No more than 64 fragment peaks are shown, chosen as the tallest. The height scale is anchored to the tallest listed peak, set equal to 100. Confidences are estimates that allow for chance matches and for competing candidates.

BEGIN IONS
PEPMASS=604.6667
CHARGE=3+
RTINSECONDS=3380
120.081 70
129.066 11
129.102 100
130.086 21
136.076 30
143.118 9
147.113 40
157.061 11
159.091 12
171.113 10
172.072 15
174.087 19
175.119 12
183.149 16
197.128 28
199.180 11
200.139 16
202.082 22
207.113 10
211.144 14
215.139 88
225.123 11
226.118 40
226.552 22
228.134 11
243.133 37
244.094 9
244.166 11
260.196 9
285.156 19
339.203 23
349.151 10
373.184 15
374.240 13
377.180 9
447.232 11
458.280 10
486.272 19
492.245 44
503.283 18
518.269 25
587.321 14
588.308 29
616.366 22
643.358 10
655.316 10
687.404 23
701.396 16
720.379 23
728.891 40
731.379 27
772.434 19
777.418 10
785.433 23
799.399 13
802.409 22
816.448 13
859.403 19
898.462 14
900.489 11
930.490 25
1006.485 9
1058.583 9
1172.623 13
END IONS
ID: ELIGNLNKNEALENIK
Est. probability: 99%
Close rivals: nothing close
Modifications: none
Molecular formula: C78H134N22O27
Theoretical neutral mass: 1810.9789 Da
Error: -0.3 ppm
Explained intensity: 41%
Bond coverage: 13 of 15
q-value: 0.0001
Measured neutral mass: 1810.978 Da
Ion assignments:
  147.113 y1 +K
  260.196 y2 +I
  374.240 y3 +N
  503.283 y4 +E
  616.366 y5 +L
  687.404 y6 +A
  816.448 y7 +E
  930.490 y8 +N
  1058.583 y9 +K
  1172.623 y10 +N
  643.358 y11 2+ +L
  728.891 y13 2+ +GN
  785.433 y14 2+ +I
  243.133 b2 +EL
  129.102 y1-H2O
  130.086 y1-NH3
  720.379 y13-NH3 2+
  225.123 b2-H2O
  215.139 a2
  285.156 IGN internal

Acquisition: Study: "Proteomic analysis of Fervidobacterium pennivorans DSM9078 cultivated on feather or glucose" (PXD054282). The sample originates from Fervidobacterium pennivorans DSM 9078. The sample: strain: DSM 9078; genome: CP003260. The proteins underwent trypsin digestion. Instrument | Orbitrap Exploris 480.